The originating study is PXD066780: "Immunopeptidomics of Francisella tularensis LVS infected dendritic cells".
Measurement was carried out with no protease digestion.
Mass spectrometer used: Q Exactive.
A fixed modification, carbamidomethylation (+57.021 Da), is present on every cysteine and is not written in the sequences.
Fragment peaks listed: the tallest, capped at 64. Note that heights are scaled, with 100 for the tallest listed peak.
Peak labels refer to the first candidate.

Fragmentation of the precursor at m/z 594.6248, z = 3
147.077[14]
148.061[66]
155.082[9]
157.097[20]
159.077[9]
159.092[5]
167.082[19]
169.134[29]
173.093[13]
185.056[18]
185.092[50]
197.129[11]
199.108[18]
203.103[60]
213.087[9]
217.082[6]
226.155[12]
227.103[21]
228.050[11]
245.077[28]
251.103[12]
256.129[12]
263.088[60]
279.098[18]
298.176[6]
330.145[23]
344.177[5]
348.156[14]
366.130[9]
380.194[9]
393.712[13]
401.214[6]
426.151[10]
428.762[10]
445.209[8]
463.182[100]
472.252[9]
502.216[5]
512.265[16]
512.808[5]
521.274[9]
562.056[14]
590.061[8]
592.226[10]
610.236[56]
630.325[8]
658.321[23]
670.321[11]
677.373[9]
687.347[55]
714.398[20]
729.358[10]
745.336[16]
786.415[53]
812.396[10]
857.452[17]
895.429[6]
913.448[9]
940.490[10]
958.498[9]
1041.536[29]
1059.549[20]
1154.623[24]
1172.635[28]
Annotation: 148.061 -> y1 | 155.082 -> int. AT-H2O | 157.097 -> int. PS-CO | 167.082 -> int. PS-H2O | 173.093 -> int. AT | 185.092 -> int. PS | 203.103 -> int. TT | 226.155 -> b2 | 245.077 -> y2-H2O | 251.103 -> int. SY | 263.088 -> y2 | 279.098 -> int. YD | 298.176 -> int. LPS | 330.145 -> int. PSY-H2O | 344.177 -> b6²⁺ | 348.156 -> int. PSY | 366.130 -> int. SYD | 393.712 -> b7²⁺ | 426.151 -> y3 | 445.209 -> int. PPSY | 463.182 -> int. PSYD | 521.274 -> b10-H2O²⁺ | 592.226 -> y5-H2O | 610.236 -> y5 | 658.321 -> int. PPSYNV | 670.321 -> b6-NH3 | 687.347 -> b6 | 786.415 -> b7 | 857.452 -> b8 | 940.490 -> b9-H2O | 958.498 -> b9 | 1041.536 -> b10-H2O | 1059.549 -> b10 | 1154.623 -> b11-H2O | 1172.635 -> b11
Ranking:
  KPPSYNVATTLPSYDE (confident)
Modifications: none
Chemical formula: C80H120N18O28
Explained intensity: 73%
Bonds covered: 10 of 15
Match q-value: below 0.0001
Neutral mass: 1780.853 Da
Order taken from the database: K1-P2, P3-N6, P12-S13